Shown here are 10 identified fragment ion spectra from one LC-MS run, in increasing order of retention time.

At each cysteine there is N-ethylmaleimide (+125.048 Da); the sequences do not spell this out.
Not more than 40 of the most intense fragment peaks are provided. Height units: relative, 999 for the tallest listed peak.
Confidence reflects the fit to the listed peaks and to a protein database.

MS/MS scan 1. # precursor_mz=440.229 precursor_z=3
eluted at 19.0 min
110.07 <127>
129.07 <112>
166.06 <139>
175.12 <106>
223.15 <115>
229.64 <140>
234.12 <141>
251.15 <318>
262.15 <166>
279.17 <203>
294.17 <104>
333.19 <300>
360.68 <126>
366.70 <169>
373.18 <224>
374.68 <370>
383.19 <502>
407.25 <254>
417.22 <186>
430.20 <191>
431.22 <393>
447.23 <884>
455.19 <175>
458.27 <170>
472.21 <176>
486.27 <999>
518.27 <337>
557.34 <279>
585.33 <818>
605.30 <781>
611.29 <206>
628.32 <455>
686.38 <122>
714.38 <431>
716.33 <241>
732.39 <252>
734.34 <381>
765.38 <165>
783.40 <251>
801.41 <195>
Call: SRELVESANASR
Probability correct: 99%
Other possibilities: none found
Order not shown by the fragments: S1-E3
Fragment assignments:
175.12 → y1
262.15 → y2
333.19 → y3
447.23 → y4
518.27 → y5
605.30 → y6
734.34 → y7
373.18 → b3
486.27 → b4
585.33 → b5
714.38 → b6
801.41 → b7
430.20 → y4-NH3
716.33 → y7-H2O
783.40 → b7-H2O
458.27 → a4
557.34 → a5
686.38 → a6

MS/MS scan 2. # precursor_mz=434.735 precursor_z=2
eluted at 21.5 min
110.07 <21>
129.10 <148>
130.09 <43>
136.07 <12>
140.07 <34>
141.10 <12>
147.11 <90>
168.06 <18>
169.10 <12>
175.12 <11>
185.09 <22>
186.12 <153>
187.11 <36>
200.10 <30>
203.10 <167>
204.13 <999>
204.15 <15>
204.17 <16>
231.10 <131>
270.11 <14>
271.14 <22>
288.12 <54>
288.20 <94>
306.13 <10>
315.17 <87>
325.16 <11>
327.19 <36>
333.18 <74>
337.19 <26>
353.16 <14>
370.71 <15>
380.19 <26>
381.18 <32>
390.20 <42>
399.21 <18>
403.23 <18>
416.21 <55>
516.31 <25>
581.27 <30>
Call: AGSHIDLR
Probability correct: 90%
Other possibilities: none found
Order not shown by the fragments: none
Fragment assignments:
175.12 → y1
288.20 → y2
403.23 → y3
516.31 → y4
327.19 → y5^2+
370.71 → y6^2+
399.21 → y7^2+
353.16 → b4
581.27 → b6
325.16 → a4
110.07 → imm. H

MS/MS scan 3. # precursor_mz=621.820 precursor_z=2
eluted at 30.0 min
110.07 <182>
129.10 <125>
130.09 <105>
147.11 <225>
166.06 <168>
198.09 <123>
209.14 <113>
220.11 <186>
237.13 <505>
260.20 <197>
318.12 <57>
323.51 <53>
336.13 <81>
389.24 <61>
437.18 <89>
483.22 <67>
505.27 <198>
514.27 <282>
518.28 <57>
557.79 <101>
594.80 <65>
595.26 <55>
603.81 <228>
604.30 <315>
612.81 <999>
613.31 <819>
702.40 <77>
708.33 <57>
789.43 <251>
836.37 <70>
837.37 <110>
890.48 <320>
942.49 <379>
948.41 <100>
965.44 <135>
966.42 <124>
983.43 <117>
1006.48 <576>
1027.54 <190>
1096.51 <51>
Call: QSHTSALEELK
Probability correct: 99%
Other possibilities: none found
Order not shown by the fragments: A6-L7
Fragment assignments:
147.11 → y1
260.20 → y2
389.24 → y3
518.28 → y4
702.40 → y6
789.43 → y7
890.48 → y8
1027.54 → y9
514.27 → y9^2+
557.79 → y10^2+
983.43 → b9
1096.51 → b10
129.10 → y1-H2O
130.09 → y1-NH3
505.27 → y9-H2O^2+
198.09 → b2-H2O
336.13 → b3-NH3
437.18 → b4-NH3
708.33 → b7-NH3
837.37 → b8-NH3
965.44 → b9-H2O
966.42 → b9-NH3
483.22 → b9-H2O^2+
612.81 → parent-H2O^2+
613.31 → parent-NH3^2+
110.07 → imm. H

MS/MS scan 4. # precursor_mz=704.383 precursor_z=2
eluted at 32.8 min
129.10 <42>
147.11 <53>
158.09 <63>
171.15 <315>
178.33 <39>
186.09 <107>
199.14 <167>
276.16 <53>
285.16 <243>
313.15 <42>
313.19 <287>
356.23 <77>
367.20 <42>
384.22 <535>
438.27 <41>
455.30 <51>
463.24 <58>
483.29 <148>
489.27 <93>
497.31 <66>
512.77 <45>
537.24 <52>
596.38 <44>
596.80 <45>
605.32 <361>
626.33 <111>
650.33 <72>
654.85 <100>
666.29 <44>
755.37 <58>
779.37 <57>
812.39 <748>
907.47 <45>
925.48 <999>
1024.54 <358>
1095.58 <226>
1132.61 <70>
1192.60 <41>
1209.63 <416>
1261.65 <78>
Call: VVNAVLGEHNVEK
Probability correct: 99%
Other possibilities: none found
Order not shown by the fragments: N10-V11
Fragment assignments:
147.11 → y1
276.16 → y2
489.27 → y4
626.33 → y5
755.37 → y6
812.39 → y7
925.48 → y8
463.24 → y8^2+
1024.54 → y9
512.77 → y9^2+
1095.58 → y10
1209.63 → y11
605.32 → y11^2+
654.85 → y12^2+
199.14 → b2
313.19 → b3
384.22 → b4
483.29 → b5
596.38 → b6
1132.61 → b11
1261.65 → b12
129.10 → y1-H2O
907.47 → y8-H2O
1192.60 → y11-NH3
596.80 → y11-NH3^2+
367.20 → b4-NH3
171.15 → a2
356.23 → a4
455.30 → a5
158.09 → internal NA-CO
186.09 → internal NA
285.16 → internal VNA

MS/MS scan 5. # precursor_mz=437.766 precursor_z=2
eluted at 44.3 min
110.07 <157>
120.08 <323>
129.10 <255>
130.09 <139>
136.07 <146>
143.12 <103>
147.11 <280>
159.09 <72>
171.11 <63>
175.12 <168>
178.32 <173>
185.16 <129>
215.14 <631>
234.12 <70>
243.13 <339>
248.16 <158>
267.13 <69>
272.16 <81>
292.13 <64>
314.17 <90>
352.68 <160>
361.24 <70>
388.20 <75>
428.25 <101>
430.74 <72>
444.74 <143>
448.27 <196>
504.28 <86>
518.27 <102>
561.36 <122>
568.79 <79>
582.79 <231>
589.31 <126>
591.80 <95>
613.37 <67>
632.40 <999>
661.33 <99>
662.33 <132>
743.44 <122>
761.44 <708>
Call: IEALSITK
Probability correct: 99%
Other possibilities: none found
Order not shown by the fragments: none
Fragment assignments:
147.11 → y1
248.16 → y2
361.24 → y3
448.27 → y4
561.36 → y5
632.40 → y6
761.44 → y7
243.13 → b2
314.17 → b3
129.10 → y1-H2O
130.09 → y1-NH3
743.44 → y7-H2O
215.14 → a2

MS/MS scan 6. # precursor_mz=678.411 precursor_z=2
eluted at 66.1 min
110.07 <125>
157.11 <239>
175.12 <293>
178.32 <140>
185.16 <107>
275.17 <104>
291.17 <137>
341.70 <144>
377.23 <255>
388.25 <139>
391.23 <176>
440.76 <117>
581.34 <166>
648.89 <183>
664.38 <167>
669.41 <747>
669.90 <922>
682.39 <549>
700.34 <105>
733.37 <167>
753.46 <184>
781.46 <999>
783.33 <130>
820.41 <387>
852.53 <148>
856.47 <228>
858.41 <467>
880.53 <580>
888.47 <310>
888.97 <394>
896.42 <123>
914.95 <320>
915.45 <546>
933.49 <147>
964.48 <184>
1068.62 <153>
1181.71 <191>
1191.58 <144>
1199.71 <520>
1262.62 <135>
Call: RPFLVNEVLLR
Probability correct: 90%
Other possibilities: none found
Order not shown by the fragments: P2-E7, V8-L9
Fragment assignments:
175.12 → y1
1199.71 → y10
856.47 → b7
1068.62 → b9
1181.71 → b10
157.11 → y1-H2O
669.41 → parent-H2O^2+
669.90 → parent-NH3^2+

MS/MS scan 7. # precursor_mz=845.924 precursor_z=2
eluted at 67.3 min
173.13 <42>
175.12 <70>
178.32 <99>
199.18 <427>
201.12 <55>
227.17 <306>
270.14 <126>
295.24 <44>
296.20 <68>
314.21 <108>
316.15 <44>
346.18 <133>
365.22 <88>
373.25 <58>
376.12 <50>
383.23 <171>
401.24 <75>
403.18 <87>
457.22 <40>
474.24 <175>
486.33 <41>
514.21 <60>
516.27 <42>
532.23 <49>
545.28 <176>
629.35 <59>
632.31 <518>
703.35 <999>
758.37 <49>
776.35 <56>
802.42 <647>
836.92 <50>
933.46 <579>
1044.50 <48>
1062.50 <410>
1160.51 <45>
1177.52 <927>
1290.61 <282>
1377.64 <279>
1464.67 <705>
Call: ILSSLDEMVASAQGNR
Probability correct: 99%
Other possibilities: none found
Order not shown by the fragments: G14-N15
Fragment assignments:
175.12 → y1
346.18 → y3
474.24 → y4
545.28 → y5
632.31 → y6
703.35 → y7
802.42 → y8
933.46 → y9
1062.50 → y10
1177.52 → y11
1290.61 → y12
1377.64 → y13
1464.67 → y14
227.17 → b2
314.21 → b3
401.24 → b4
629.35 → b6
1044.50 → y10-H2O
296.20 → b3-H2O
383.23 → b4-H2O
199.18 → a2
373.25 → a4
836.92 → parent-H2O^2+
173.13 → internal LS-CO
201.12 → internal LS
316.15 → internal SLD
376.12 → internal DEM
403.18 → internal SSLD

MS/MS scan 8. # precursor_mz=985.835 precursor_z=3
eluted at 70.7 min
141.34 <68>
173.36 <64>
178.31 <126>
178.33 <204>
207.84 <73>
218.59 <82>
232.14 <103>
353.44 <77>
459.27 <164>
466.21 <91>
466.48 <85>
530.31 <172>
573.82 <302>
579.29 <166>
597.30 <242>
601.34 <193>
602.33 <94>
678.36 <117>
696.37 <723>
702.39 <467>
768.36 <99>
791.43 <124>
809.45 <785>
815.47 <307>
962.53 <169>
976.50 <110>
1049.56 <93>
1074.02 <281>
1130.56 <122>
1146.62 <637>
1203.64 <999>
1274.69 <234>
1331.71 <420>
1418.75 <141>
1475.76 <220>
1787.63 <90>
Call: SAHSTLVLPNSASTNGSGAGPSFLTAANLGR
Probability correct: 99%
Other possibilities: none found
Order not shown by the fragments: S1-L6, P9-N15, N28-L29, G30-R31
Fragment assignments:
232.14 → y2
459.27 → y4
530.31 → y5
601.34 → y6
702.39 → y7
815.47 → y8
962.53 → y9
1049.56 → y10
1146.62 → y11
573.82 → y11^2+
1203.64 → y12
602.33 → y12^2+
1274.69 → y13
1331.71 → y14
1418.75 → y15
1475.76 → y16
1074.02 → y23^2+
1130.56 → y24^2+
597.30 → b6
696.37 → b7
809.45 → b8
466.21 → b5-H2O
579.29 → b6-H2O
678.36 → b7-H2O
791.43 → b8-H2O

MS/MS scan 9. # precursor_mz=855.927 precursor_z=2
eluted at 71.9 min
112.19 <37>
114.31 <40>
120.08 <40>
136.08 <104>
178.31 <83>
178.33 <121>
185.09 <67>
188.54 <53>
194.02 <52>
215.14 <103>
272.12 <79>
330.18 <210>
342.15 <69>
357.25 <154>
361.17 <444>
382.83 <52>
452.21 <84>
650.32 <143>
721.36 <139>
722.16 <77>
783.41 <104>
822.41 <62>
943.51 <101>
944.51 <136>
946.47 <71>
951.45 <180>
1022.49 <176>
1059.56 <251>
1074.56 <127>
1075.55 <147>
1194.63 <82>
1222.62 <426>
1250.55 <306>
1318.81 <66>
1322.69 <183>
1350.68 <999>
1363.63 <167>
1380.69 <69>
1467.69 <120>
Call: GPFRPIDYLYQPSSA
Probability correct: 90%
Other possibilities: none found
Order not shown by the fragments: G1-D7, P12-A15
Fragment assignments:
361.17 → y4
783.41 → b7
946.47 → b8
1059.56 → b9
1222.62 → b10
1350.68 → b11
1194.63 → a10
1322.69 → a11
185.09 → internal PS
272.12 → internal PSS
120.08 → imm. F
136.08 → imm. Y
Likely also present: FTVICAETAPSFSGR/2 at m/z 855.91, with y6 650.32, y7 721.36, y8 822.41, y9 951.45, y10 1022.49, y11 1250.55, y12 1363.63

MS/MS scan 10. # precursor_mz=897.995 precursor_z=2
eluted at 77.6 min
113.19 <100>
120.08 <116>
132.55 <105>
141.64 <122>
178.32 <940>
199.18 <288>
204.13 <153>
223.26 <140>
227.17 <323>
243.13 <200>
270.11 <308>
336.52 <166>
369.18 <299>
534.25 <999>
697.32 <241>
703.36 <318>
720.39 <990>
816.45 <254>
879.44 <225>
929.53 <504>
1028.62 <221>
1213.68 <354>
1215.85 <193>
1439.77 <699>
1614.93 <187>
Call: IIEPEGGAVLIDGIDVGK
Probability correct: 90%
Other possibilities: none found
Order not shown by the fragments: P4-E5, G6-V9, D12-V16, G17-K18
Fragment assignments:
204.13 → y2
703.36 → y7
929.53 → y9
1213.68 → y13
1439.77 → y15
720.39 → y15^2+
227.17 → b2
199.18 → a2
243.13 → internal IE

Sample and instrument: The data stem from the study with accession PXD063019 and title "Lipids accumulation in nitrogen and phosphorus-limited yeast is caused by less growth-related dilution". Organisms in this study: Yarrowia lipolytica and Rhodotorula toruloides. Conditions of this sample: strain: IFO0880; material: cells; method: label-free data-dependent acquisition, Orbitrap Fusion Lumos. Proteins were digested with trypsin. The data were collected using HCD fragmentation.